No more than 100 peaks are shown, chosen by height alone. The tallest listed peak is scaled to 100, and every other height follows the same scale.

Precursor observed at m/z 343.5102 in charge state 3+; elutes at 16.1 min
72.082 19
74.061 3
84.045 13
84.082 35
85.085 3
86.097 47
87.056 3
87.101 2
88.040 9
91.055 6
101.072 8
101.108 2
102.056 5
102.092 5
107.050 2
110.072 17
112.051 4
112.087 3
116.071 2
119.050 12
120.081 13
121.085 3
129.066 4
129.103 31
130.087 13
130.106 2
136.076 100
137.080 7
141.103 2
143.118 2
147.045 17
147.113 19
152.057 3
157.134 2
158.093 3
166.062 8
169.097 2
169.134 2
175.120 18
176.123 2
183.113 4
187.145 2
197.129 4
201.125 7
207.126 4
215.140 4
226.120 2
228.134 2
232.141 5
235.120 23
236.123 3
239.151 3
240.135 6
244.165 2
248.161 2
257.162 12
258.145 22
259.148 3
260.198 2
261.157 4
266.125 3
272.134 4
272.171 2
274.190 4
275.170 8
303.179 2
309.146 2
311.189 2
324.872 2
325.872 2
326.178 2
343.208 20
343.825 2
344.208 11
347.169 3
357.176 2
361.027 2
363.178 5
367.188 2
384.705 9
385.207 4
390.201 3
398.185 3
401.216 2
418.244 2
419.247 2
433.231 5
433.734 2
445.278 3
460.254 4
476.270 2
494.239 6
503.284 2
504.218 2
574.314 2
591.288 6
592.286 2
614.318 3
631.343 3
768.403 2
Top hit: YPHQLDQK, 0.99
Precursor error: +0.1 ppm; Backbone bonds with an ion: 7 of 7; From protein: Tubulin-specific chaperone E (TBCE, Q15813); Residues: 452-459; Taxon: Homo sapiens; Precursor neutral mass: 1027.509 Da
What each peak is: 147.11: y1, 74.06: y1(2+), 275.17: y2, 390.20: y3, 503.28: y4, 631.34: y5, 768.40: y6, 384.71: y6(2+), 433.23: y7(2+), 398.19: b3, 129.10: y1-H2O, 130.09: y1-NH3, 257.16: y2-H2O, 258.15: y2-NH3, 614.32: y5-NH3, 357.18: QLD internal, 363.18: PHQ internal, 494.24: HQLD internal, 591.29: PHQLD internal, 84.05: immonium Q-NH3, 84.08: immonium K-NH3, 86.10: immonium L/I, 88.04: immonium D, 101.07: immonium Q, 101.11: immonium K, 110.07: immonium H, 136.08: immonium Y, 85.09: immonium K-NH3 iso1, 87.10: immonium L/I iso1, 130.11: y1-H2O iso1, 137.08: immonium Y iso1, 259.15: y2-NH3 iso1, 385.21: y6(2+) iso1, 433.73: y7(2+) iso1, 592.29: PHQLD internal iso1

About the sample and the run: Species of origin: Homo sapiens. Sample conditions: time: 1 h; method: label-free. The proteins had been digested by trypsin. Precursors were fragmented using HCD.